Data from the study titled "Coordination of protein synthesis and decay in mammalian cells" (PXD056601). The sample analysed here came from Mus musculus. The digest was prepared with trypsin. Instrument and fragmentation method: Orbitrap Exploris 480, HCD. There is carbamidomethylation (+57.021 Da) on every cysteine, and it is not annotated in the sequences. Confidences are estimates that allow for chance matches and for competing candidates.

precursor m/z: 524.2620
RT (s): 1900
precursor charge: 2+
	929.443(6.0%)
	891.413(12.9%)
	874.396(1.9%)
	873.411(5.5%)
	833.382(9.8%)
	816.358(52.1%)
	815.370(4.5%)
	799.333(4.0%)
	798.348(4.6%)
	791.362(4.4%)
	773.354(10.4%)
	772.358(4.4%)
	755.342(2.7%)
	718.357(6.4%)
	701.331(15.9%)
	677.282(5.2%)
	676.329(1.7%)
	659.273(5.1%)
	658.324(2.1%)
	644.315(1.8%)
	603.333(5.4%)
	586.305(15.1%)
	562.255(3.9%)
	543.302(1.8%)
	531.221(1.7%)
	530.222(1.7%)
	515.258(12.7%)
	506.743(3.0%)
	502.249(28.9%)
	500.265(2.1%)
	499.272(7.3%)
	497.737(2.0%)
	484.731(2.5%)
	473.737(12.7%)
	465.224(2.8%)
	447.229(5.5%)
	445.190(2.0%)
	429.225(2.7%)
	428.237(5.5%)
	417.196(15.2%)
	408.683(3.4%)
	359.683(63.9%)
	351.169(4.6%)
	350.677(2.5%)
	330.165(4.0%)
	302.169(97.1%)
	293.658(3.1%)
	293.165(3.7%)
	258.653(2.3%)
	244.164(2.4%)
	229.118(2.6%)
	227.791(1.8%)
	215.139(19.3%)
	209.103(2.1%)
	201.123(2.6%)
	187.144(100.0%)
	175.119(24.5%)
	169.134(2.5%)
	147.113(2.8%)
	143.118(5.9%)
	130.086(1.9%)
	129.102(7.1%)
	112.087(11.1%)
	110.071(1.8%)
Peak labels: 175.12: y1+ +R, 258.65: y4++ +ANR, 603.33: y5+ +S, 302.17: y5++, 718.36: y6+ +D, 359.68: y6++, 833.38: y7+ +D, 417.20: y7++, 473.74: y8++ +L, 215.14: b2+ +TL, 330.17: b3+ +D, 445.19: b4+ +D, 873.41: b8+, 428.24: y3-NH3+, 499.27: y4-NH3+, 586.31: y5-NH3+, 293.17: y5-H2O++, 293.66: y5-NH3++, 701.33: y6-NH3+, 350.68: y6-H2O++, 351.17: y6-NH3++, 815.37: y7-H2O+, 816.36: y7-NH3+, 408.68: y7-NH3++, 929.44: y8-NH3+, 465.22: y8-NH3++, 187.14: a2+, 515.26: parent-H2O++, 201.12: internal LD-CO, 229.12: internal LD, 112.09: imm(R-NH3)
Peptide: TLDDSANRR
Match probability: 99%
Modified residues: none | Formula: C40H70N16O17 | Mass error: -1.0 ppm | Intensity explained: 78% | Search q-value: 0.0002 | From protein: Adenylosuccinate lyase (Adsl, P54822) | Stretches of unproven order: A6-R8